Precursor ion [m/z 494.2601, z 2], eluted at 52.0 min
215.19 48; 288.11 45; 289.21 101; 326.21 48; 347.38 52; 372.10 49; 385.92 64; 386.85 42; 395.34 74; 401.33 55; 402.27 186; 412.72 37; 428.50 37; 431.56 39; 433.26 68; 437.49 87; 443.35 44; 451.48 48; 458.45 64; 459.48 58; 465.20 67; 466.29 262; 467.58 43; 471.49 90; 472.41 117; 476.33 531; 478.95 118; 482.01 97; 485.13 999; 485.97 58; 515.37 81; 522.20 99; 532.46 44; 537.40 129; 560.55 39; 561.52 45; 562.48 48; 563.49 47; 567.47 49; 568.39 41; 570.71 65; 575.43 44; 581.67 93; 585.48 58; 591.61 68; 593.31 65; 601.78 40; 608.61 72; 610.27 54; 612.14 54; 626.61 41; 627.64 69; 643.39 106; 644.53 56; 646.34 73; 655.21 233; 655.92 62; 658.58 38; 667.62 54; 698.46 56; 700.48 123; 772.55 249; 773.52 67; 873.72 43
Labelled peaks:
y3 +PLR(+10.01): 395.34
y4 +A: 466.29
y5 +A: 537.40
y6 +Y: 700.48
b3 +DAT: 288.11
b5 +YA: 522.20
b6 +A: 593.31
b4-H2O: 433.26
precursor-H2O²⁺: 485.13
Top hit: DATYAAPLR(+10.01), 99%
Modifications: a heavy SILAC label on R9; Theoretical neutral mass: 986.5061 Da; Precursor error: -0.4 ppm; Matched intensity: 30%; From protein: DNA-directed RNA polymerase subunit beta (rpoB, A6QEJ4); Protein positions: 85-93; Taxon: Staphylococcus aureus; Precursor neutral mass: 986.506 Da

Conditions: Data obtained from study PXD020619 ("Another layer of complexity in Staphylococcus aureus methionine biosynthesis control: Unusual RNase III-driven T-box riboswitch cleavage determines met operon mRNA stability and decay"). The origin of the sample is Staphylococcus aureus subsp. aureus str. Newman. Digestion: trypsin. Fragmentation was done with CID. MS2 resolution: low (0.5 m/z tolerance).